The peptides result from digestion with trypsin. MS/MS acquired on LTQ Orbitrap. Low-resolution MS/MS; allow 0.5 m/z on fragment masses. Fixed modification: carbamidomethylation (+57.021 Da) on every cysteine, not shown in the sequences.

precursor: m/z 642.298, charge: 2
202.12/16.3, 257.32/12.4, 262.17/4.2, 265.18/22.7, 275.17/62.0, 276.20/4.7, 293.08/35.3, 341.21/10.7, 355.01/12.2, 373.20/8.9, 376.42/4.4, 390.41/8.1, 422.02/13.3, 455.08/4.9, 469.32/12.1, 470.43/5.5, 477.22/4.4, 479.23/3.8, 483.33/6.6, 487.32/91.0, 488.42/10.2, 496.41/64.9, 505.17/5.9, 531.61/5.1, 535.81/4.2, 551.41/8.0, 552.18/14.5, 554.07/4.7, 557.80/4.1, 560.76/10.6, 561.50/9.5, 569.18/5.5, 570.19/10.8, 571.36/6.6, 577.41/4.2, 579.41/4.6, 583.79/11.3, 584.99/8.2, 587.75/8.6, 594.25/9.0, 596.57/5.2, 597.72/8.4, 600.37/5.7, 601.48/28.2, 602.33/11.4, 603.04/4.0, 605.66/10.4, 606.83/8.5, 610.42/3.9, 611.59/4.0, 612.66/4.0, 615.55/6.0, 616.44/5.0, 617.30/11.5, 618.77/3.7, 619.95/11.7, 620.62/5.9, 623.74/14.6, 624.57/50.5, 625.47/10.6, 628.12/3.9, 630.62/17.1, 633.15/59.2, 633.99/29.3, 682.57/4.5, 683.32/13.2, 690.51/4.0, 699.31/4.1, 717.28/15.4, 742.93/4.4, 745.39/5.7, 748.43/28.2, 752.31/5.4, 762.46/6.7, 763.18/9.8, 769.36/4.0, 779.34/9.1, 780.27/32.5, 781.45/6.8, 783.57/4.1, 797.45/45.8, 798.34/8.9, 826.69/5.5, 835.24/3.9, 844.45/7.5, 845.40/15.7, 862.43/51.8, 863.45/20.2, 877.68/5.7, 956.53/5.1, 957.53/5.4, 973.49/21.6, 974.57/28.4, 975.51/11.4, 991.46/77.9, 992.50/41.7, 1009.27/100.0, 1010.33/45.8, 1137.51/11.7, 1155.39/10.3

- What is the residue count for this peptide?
  10 residues long.

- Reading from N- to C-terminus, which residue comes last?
  Lysine (K).

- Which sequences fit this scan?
  YEENFNPDKK, probability 99%

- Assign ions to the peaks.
  a_2 at 265.18, y_2 at 275.17, b_2 at 293.08, y_3-NH3 at 373.20, b_3 at 422.02, y_4-H2O at 469.32, y_4 at 487.32, y_4 isotope at 488.42, y_8^2 at 496.41, p-H2O^2 at 633.15, b_5 at 683.32, y_6 at 748.43, b_6-H2O at 779.34, b_6-NH3 at 780.27, b_6-NH3 isotope at 781.45, b_6 at 797.45, b_6 isotope at 798.34, y_7-H2O at 844.45, y_7-NH3 at 845.40, y_7 at 862.43, y_7 isotope at 863.45, y_8-H2O at 973.49, y_8 at 991.46, y_8 isotope at 992.50, b_8 at 1009.27, b_8 isotope at 1010.33, b_9 at 1137.51

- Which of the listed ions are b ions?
  b2, b3, b5, b6, b8 and b9.

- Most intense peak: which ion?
  m/z 1009.27 is identified as b_8, representing the first 8 residues (YEENFNPD), charge 1+.

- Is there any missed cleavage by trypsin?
  1, C-terminal to K9.